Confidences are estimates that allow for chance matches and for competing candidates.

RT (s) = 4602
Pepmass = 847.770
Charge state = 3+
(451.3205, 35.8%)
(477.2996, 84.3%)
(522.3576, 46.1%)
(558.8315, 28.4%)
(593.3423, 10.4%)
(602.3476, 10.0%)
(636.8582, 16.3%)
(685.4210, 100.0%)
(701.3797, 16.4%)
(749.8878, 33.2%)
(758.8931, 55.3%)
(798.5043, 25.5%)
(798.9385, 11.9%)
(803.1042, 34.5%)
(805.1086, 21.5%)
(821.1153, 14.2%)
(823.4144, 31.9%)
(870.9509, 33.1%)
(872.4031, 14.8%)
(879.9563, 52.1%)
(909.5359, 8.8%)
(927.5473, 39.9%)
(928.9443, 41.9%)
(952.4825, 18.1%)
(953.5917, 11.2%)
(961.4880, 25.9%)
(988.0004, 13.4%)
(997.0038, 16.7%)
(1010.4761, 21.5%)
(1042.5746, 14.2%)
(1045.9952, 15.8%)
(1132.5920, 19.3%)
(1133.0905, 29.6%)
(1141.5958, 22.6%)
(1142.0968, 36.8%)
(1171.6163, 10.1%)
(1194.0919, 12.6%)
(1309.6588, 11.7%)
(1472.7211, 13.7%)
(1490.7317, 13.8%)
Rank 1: (tmtpro)-K(tmtpro)TDYSS(ph)EDEIYAK(tmtpro)
Assignment confidence: 0.65
Lower-ranked matches: (tmtpro)-K(tmtpro)TDYS(ph)SEDEIYAK(tmtpro) - 0.35
Positional isomers that this scan does not fully resolve.
From protein: Uncharacterized protein (PF3D7_0704300, A0A143ZVW7)
Organism: Plasmodium falciparum
Neutral mass: 2540.288 Da
Identified fragments, assuming the first: 451.3205: y1, 522.3576: y2, 685.4210: y3, 798.5043: y4, 927.5473: y5, 1042.5746: y6, 1171.6163: y7, 953.5917: b3, 477.2996: b3++, 558.8315: b4++, 602.3476: b5++, 872.4031: b9++, 928.9443: b10++, 1010.4761: b11++, 1045.9952: b12++, 909.5359: y5-H2O, 1490.7317: y10-H3PO4, 593.3423: b5-H2O++, 636.8582: b6-H3PO4++, 701.3797: b7-H3PO4++, 758.8931: b8-H3PO4++, 823.4144: b9-H3PO4++, 879.9563: b10-H3PO4++, 961.4880: b11-H3PO4++, 997.0038: b12-H3PO4++

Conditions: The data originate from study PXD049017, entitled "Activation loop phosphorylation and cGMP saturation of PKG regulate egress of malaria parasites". Sample: Plasmodium falciparum 3D7. Sample details: strain: 3D7; material: schizonts; treatment: compound 2 for 2 h then washout for 15 min; extract: phosphopeptides (SMOAC TiO2 and Fe-NTA), high pH reversed-phase fraction; tmt mix: PKG-GFP control, pkg T695A and pkg T695E lines (rapamycin treated), 3 biological x 2 technical replicates; fraction: 4. The protease used was trypsin. These are CID spectra acquired on Orbitrap Eclipse.